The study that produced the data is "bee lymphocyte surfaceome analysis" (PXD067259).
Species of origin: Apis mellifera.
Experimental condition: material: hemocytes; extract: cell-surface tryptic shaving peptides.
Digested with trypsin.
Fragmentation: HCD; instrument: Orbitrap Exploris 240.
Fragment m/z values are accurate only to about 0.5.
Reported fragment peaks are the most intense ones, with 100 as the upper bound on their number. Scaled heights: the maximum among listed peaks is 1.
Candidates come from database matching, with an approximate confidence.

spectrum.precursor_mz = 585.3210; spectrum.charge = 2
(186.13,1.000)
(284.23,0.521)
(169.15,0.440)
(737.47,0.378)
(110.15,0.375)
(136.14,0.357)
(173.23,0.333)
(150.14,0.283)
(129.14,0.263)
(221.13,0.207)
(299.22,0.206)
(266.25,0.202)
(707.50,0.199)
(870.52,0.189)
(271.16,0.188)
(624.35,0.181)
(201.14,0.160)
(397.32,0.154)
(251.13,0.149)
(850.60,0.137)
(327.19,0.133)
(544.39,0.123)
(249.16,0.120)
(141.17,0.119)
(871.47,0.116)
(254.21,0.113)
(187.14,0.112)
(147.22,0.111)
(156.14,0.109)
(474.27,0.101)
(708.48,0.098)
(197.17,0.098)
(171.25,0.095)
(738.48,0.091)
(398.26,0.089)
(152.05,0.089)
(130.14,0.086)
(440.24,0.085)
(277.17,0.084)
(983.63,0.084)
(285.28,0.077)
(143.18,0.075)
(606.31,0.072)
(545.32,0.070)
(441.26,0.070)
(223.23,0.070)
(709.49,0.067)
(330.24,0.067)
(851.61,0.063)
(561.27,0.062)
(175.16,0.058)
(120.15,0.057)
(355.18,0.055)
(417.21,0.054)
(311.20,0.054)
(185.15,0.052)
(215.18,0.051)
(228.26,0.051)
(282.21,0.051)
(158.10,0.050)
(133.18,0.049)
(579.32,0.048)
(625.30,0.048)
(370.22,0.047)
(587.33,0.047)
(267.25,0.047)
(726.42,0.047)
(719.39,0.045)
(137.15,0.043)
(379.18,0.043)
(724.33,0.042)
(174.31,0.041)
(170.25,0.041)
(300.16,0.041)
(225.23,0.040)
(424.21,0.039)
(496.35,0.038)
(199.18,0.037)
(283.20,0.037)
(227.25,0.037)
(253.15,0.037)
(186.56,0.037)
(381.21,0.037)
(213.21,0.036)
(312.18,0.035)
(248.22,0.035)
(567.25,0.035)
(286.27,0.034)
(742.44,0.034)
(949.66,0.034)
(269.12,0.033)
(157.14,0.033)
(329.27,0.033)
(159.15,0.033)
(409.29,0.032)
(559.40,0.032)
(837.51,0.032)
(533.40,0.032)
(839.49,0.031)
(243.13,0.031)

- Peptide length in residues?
  Length: 11 residues.

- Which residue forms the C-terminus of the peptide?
  Residue: methionine (M).

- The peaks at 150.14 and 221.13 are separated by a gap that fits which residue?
  Observed 70.99, residue mass 71.04, matched to alanine (A).

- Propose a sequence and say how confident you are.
  IASHSQLIVAM
Probability: 0.99

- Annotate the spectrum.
  737.47 (b_7); 110.15 (immonium H); 150.14 (y_1); 221.13 (y_2); 624.35 (b_6); 850.60 (b_8); 254.21 (b_3-18); 738.48 (b_7+i); 606.31 (b_6-18); 851.61 (b_8+i); 185.15 (b_2); 625.30 (b_6+i); 719.39 (b_7-18); 496.35 (b_5); 381.21 (a_4); 949.66 (b_9); 409.29 (b_4)

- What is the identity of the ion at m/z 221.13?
  The ion observed at m/z 221.13 is y_2. It represents the last 2 residues (AM), charge 1+.